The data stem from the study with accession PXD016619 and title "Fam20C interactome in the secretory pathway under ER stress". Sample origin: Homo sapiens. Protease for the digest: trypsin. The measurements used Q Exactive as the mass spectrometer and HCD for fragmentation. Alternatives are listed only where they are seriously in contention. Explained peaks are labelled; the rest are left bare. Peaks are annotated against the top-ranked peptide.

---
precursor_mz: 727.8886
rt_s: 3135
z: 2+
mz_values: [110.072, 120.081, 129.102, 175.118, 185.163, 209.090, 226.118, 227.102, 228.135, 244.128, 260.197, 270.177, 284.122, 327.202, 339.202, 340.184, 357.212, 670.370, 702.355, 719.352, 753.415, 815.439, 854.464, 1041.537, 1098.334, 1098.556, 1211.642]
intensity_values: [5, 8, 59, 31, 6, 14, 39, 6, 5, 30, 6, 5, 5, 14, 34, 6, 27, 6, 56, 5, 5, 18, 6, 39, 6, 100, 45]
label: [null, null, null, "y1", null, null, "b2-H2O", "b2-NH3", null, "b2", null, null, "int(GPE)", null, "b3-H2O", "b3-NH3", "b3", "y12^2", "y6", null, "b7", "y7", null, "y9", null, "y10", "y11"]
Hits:
1. DKLGPEIPLAMDR | 99%
Formula: C63H107N17O20S; Bonds covered: 7 of 12; From protein: Alkaline phosphatase, placental type (ALPP, P05187); Neutral mass: 1453.763 Da; Order not fixed by the main ion series: P5-E6, P8-D12